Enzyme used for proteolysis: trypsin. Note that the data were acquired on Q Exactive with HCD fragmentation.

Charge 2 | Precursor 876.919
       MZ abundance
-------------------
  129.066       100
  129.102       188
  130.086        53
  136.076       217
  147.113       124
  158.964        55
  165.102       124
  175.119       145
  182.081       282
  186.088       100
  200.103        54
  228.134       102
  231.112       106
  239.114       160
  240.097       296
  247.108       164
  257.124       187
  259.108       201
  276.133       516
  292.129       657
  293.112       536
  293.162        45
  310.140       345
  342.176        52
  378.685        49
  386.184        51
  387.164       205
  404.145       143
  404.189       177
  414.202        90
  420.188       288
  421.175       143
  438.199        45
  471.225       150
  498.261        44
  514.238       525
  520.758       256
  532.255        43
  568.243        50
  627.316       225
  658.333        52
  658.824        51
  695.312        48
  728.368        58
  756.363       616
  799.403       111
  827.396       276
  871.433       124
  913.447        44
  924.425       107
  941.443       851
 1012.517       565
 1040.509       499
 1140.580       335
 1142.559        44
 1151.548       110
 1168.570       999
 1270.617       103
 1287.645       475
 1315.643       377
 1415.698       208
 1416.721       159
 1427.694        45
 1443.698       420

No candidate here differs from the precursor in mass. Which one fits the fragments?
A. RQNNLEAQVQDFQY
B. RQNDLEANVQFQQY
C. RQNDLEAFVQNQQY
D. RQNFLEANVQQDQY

It's B: RQNDLEANVQFQQY. Ion matches (b and y): 3 for A, 16 for B, 11 for C and 3 for D.

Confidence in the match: high, 99%
Labelled peaks: 136.076 [Y immonium], 182.081 [y1], 186.088 [int(AN)], 228.134 [int(VQ)], 257.124 [int(QQ)], 276.133 [int(QF)], 292.129 [y2-18], 293.112 [y2-17], 310.140 [y2], 342.176 [int(NVQ)], 404.189 [int(QFQ)], 414.202 [b7(2+)], 420.188 [y3-18], 421.175 [y3-17], 438.199 [y3], 471.225 [b8(2+)], 514.238 [b4], 520.758 [b9(2+)], 532.255 [int(QFQQ)], 568.243 [y4-17], 627.316 [b5], 658.333 [b11(2+)], 728.368 [a6], 756.363 [b6], 799.403 [a7], 827.396 [b7], 913.447 [a8], 924.425 [b8-17], 941.443 [b8], 1012.517 [a9], 1040.509 [b9], 1140.580 [a10], 1151.548 [b10-17], 1168.570 [b10], 1287.645 [a11], 1315.643 [b11], 1415.698 [a12], 1443.698 [b12]